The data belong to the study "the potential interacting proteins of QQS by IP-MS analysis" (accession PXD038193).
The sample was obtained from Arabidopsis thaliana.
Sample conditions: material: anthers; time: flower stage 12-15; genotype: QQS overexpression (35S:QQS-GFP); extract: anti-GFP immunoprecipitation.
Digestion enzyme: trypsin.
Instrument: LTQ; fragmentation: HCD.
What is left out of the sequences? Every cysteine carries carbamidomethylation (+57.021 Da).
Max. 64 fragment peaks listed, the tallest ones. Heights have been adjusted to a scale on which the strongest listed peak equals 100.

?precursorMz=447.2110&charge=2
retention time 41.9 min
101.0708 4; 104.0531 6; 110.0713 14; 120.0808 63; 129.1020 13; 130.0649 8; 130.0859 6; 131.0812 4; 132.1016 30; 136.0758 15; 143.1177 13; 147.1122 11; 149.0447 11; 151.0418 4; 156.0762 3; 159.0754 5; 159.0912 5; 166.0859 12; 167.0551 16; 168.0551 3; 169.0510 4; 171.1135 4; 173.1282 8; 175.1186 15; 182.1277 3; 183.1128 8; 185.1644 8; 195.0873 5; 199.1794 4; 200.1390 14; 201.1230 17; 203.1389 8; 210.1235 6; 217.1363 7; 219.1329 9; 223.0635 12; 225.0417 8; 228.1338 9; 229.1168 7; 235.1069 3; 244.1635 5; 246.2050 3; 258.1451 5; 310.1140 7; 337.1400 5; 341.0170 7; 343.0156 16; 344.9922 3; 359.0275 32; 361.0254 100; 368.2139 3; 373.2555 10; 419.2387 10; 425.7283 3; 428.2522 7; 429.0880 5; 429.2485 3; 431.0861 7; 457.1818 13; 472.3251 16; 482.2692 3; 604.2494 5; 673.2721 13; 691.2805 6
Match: HGDFFSAL (confident)
Modified residues: none
Formula: C42H56N10O12
Precursor mass error: -0.5 ppm
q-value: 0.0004
Taxon: Arabidopsis thaliana
Cleavage: one end was not made by the enzyme
What each peak is: 120.08 is Imm-F, 132.10 is y1+, 110.07 is Imm-H, 457.18 is b4+, 673.27 is b6-H2O+, 203.14 is y2+, 310.11 is b3+, 691.28 is b6+, 604.25 is b5+, 337.14 is b6-H2O++, 195.09 is b2+